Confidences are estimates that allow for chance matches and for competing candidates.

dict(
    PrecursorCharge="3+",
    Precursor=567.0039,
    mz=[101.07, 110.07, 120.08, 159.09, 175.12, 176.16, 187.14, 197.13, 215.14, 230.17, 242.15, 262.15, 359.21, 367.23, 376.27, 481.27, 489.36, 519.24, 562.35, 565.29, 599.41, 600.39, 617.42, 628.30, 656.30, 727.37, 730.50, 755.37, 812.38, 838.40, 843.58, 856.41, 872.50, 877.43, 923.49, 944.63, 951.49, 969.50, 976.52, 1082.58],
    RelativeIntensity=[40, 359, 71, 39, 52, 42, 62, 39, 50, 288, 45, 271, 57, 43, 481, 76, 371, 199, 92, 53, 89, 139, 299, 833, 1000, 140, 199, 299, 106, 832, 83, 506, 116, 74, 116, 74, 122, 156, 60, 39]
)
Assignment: [TMT6plex]-EC[Carbamidomethyl]HVTLLQLK[TMT6plex] - near certain
Modified residues: a TMT 6/10/11-plex tag on the N-terminus, carbamidomethylation on C2 and a TMT 6/10/11-plex tag on K10 | Molecular formula: C70[13C]8H133N17[15N]2O20S | Monoisotopic mass: 1697.9904 Da | Error: -0.3 ppm | Cleavages seen: 9 of 9 | Measured neutral mass: 1697.990 Da | Residues the ladder does not order: none
Identified fragments:
  101.07 immonium Q
  110.07 immonium H
  187.14 TL-CO internal
  197.13 TL-H2O internal
  215.14 TL internal
  230.17 whole tag
  242.15 LQ internal
  359.21 b1
  376.27 y1
  489.36 y2
  519.24 b2
  599.41 y3-H2O
  600.39 y3-NH3
  617.42 y3
  628.30 a3
  656.30 b3
  727.37 a4
  730.50 y4
  755.37 b4
  838.40 b5-H2O
  843.58 y5
  856.41 b5
  944.63 y6
  951.49 b6-H2O
  969.50 b6
  1082.58 b7

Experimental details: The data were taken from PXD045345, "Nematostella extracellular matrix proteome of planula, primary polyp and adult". The specimen is from Nematostella vectensis. Recorded for this sample: material: decellularized mesoglea (extracellular matrix). For digestion, trypsin was used. Recorded on Q Exactive.